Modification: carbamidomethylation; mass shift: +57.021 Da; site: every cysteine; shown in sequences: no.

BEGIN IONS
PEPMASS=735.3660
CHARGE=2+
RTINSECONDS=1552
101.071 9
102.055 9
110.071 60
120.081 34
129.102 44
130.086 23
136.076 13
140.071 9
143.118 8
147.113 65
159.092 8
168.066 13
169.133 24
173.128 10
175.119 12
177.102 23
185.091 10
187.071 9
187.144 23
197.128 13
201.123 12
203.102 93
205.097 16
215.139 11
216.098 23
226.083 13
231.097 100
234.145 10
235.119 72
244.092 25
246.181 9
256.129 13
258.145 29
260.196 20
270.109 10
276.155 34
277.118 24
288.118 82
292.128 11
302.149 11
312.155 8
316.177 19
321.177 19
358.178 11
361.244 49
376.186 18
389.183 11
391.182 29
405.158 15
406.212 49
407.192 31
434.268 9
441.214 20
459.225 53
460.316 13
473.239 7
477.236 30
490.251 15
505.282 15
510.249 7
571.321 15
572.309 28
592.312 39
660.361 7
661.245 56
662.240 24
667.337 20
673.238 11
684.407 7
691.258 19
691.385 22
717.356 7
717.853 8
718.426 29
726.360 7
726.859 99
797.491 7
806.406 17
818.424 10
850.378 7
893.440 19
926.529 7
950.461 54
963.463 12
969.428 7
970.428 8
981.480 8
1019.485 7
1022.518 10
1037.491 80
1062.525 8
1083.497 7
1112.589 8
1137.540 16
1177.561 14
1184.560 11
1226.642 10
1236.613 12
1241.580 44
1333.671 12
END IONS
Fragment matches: 147.113 y1 +K | 234.145 y2 +S | 321.177 y3 +S | 434.268 y4 +L | 571.321 y5 +H | 684.407 y6 +L | 797.491 y7 +L | 926.529 y8 +E | 1112.589 y10 +GE | 1226.642 y11 +N | 244.092 b2 +NE | 673.238 b6 | 129.102 y1-H2O | 130.086 y1-NH3 | 226.083 b2-H2O | 216.098 a2 | 726.360 prec-H2O++ | 726.859 prec-NH3++ | 102.055 imm E | 110.071 imm H
Matches:
#1 NENGEELLHLSSK: 99%
Calculated mass: 1468.7158 Da; Precursor error: +1.1 ppm; Cleavages seen: 10 of 12; Measured neutral mass: 1468.717 Da; Order not shown by the fragments: N1-E2, G4-E5
Probably mixed in: TEGFSGSDVSVCVK/2 at m/z 736.34, with 231.097 b2 | 246.181 y2 | 288.118 b3 | 406.212 y3 | 505.282 y4 | 592.312 y5 | 691.385 y6 | 806.406 y7 | 893.440 y8 | 950.461 y9 | 1037.491 y10 | 1184.560 y11 | 1241.580 y12

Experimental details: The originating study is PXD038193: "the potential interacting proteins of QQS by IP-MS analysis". Sample origin: Arabidopsis thaliana. Anthers at flower stages 12-15 were collected; proteins were immunoprecipitated via the FLAG or GFP tag and analysed by LC-MS/MS on an LTQ instrument. Experimental condition: material: anthers; time: flower stage 12-15; genotype: wild type; extract: anti-FLAG immunoprecipitation. Proteolysis: trypsin. MS2 spectra: HCD, acquired on LTQ.